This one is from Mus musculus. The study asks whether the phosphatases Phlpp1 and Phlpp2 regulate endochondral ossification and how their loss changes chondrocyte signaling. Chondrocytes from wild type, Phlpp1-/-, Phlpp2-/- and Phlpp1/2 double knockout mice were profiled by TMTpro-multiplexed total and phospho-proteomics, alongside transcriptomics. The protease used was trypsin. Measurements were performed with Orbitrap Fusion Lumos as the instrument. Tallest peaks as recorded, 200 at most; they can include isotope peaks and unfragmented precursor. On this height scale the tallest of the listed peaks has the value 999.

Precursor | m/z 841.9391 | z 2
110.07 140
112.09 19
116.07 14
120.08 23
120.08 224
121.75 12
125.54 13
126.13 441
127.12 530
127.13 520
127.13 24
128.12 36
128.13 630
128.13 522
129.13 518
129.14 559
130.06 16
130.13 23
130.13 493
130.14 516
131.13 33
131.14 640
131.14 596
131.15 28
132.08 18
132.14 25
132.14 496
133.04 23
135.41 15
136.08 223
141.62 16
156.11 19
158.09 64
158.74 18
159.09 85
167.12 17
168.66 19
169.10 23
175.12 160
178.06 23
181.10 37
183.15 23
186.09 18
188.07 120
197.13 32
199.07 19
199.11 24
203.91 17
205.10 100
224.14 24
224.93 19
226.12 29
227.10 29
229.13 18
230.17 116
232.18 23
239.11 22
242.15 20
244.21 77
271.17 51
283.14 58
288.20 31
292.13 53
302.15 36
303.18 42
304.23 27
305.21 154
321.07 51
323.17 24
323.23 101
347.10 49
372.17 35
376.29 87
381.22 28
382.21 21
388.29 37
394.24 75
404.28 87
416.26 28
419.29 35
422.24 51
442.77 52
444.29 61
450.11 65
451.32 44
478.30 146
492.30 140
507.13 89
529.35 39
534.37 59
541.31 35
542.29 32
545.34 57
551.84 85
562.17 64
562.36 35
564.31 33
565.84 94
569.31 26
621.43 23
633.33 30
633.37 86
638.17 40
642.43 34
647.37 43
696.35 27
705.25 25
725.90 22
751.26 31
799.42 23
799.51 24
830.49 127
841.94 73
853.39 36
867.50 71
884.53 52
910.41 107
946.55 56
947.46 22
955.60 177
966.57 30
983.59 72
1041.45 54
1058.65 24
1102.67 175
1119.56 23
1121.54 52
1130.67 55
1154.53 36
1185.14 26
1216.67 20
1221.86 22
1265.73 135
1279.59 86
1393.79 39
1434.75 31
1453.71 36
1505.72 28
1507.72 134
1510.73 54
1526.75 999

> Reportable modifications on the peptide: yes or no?
Yes. The peptide carries the following: a TMTpro tag on the N-terminus, carbamidomethylation on C2 and carbamidomethylation on C3.

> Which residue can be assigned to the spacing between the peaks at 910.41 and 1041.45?
Spacing 131.04 -> methionine (M), residue mass 131.04.

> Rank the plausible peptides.
* (+304.21)-VC(+57.02)C(+57.02)EGMLIQLR [99%]

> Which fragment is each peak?
tag reporter 131.14, tag reporter 128.13, tag reporter 131.14, tag reporter 129.14, tag reporter 127.12, tag reporter 128.13, tag reporter 127.13, tag reporter 129.13, tag reporter 130.14, tag reporter 132.14, tag reporter 130.13, tag reporter 126.13, y1 175.12, tag ion 305.21, y7 830.49, b5 910.41, a1 376.29, b1 404.28, y10 1279.59, precursor(2+) 841.94, y1-NH3 158.09, b6 1041.45, y2-NH3 271.17, y4 529.35, b7 1154.53, tag reporter 128.12, b4 853.39, y5 642.43, b2 564.31, tag reporter 131.13, y2 288.20, y3 416.26, tag reporter 131.15, a3 696.35, tag reporter 132.14, tag reporter 127.13, y9 1119.56, imm(C(cam)) 133.04, tag reporter 130.13, imm(R-NH3) 112.09

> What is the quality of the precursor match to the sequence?
Since the calculated m/z is 841.9392, the error works out to -0.1 ppm.